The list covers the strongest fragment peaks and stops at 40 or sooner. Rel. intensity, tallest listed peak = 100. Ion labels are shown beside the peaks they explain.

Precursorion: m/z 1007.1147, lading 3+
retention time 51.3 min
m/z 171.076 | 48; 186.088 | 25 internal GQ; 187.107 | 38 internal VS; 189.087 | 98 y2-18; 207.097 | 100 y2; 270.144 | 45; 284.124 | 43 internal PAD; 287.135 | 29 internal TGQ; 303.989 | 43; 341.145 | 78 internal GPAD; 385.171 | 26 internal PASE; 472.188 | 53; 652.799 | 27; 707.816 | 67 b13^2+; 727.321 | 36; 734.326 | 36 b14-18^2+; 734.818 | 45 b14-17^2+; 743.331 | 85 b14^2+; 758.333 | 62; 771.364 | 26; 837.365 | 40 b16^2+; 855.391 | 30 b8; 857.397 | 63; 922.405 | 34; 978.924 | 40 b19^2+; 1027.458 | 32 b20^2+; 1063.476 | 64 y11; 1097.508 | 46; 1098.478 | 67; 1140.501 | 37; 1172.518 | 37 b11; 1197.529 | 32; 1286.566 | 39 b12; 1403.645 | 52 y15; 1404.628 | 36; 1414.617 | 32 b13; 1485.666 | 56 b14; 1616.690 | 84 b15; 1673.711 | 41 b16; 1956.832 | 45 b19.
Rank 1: YTDLPHGATSENQAMGPADPASESTGQVST - probable, 90%
Modified residues: none; Backbone bonds with an ion: 10 of 29; From protein: dCTP pyrophosphatase 1 (DCTPP1, Q32KY6); Measured neutral mass: 3018.322 Da; Residues whose order the peaks leave open: Y1-A8, T9-E11, P17-D19, A21-V28, S29-T30

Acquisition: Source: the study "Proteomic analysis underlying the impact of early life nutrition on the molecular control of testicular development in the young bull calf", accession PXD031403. The sample derives from Bos taurus. Sample conditions: material: testes parenchyma. The proteins had been digested by trypsin. Instrument used: Q Exactive. Fragmentation used: HCD.